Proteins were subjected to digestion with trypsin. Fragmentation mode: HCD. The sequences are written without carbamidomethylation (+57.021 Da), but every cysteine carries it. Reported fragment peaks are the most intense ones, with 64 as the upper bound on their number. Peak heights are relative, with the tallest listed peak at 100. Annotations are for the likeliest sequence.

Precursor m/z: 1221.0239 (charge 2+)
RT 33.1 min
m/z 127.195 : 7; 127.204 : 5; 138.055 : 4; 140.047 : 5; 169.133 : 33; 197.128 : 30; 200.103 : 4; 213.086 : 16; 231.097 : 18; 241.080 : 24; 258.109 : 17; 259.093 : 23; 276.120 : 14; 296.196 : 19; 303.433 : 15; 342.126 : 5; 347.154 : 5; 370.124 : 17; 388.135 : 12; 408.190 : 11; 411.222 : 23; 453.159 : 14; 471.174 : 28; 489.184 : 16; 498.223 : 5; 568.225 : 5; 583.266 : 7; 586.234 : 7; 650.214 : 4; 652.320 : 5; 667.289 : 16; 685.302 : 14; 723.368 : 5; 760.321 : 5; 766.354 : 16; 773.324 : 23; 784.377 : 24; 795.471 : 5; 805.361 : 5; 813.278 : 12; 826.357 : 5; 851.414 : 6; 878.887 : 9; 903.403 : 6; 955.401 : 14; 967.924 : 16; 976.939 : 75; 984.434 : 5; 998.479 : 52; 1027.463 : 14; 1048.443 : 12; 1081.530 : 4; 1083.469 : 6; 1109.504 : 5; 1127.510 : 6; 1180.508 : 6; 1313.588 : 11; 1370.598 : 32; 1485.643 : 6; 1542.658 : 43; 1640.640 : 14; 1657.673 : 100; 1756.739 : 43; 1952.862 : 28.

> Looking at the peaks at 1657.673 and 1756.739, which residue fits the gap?
The gap is 99.066, which matches valine (V), residue mass 99.068.

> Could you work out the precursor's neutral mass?
Result 2440.033 Da; calc: (m/z − 1.00728) × 2.

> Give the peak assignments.
y(2) +QE (276.12); y(3) +A (347.15); y(7) (773.32); y(9) +PK (998.48); y(10) +E (1127.51); y(12) +GE (1313.59); y(13) +G (1370.60); y(14) +D (1485.64); y(15) +G (1542.66); y(16) +N[Deamidated] (1657.67); y(17) +V (1756.74); y(17)(2+) (878.89); y(19) +PV (1952.86); y(19)(2+) (976.94); y(20)(2+) +T (1027.46); b(2) +EE (259.09); b(3) +E (388.14); b(4) +T (489.18); b(5) +P (586.23); b(6) +V (685.30); b(7) +V (784.38); b(21)(2+) (1083.47); y(2)-H2O (258.11); y(10)-H2O (1109.50); y(16)-NH3 (1640.64); y(19)-H2O(2+) (967.92); b(2)-H2O (241.08); b(3)-H2O (370.12); b(4)-H2O (471.17); b(5)-H2O (568.23); b(6)-H2O (667.29); b(7)-H2O (766.35); b(16)-NH3(2+) (826.36); a(2) (231.10); int. PV-CO (169.13); int. PV (197.13); int. AQ (200.10); int. PVV (296.20); int. PVVN[Deamidated] (411.22); int. PEEAA (498.22)

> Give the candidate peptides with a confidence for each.
EEETPVVN[Deamidated]GDGGEEPKPEEAAQE
ID confidence: 98%

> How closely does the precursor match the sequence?
The computed m/z is 1221.0274; the error is therefore -2.8 ppm.

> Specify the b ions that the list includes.
b2, b3, b4, b5, b6, b7 and b21.